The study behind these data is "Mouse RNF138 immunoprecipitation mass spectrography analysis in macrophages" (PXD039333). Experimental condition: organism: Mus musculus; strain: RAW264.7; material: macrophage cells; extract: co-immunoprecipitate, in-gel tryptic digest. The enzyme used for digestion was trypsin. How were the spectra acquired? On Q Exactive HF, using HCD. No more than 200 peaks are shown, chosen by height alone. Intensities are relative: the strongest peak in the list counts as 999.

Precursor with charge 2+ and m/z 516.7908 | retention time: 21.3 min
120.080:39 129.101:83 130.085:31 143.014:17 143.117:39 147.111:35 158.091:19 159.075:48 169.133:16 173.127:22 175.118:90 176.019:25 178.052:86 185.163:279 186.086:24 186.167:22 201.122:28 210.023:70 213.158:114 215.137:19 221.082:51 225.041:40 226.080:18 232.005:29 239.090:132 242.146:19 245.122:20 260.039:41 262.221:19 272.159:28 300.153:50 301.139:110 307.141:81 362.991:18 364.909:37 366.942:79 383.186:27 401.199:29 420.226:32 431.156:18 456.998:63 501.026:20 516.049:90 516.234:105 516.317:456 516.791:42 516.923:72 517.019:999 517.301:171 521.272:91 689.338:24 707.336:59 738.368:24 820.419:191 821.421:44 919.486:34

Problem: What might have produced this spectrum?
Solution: {"LVLE(+57.02)TLC(+57.02)K": "90%"}

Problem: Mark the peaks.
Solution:
129.10,y1-H2O
130.09,y1-NH3
147.11,y1
185.16,a2
186.17,a2 isotope
213.16,b2
307.14,y2
383.19,internal LE(+57.02)T-H2O
401.20,internal LE(+57.02)T
420.23,y3
516.79,precursor++
521.27,y4
707.34,y5
820.42,y6
821.42,y6 isotope
919.49,y7

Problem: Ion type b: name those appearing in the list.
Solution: b2.

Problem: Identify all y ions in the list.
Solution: y1, y2, y3, y4, y5, y6 and y7.

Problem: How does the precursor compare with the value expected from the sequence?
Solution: Calculation gives m/z 516.7915, hence an error of -1.4 ppm.

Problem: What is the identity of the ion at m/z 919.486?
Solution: You are looking at y7 at m/z 919.486, which corresponds to the last 7 residues (VLETLCK), charge 1+.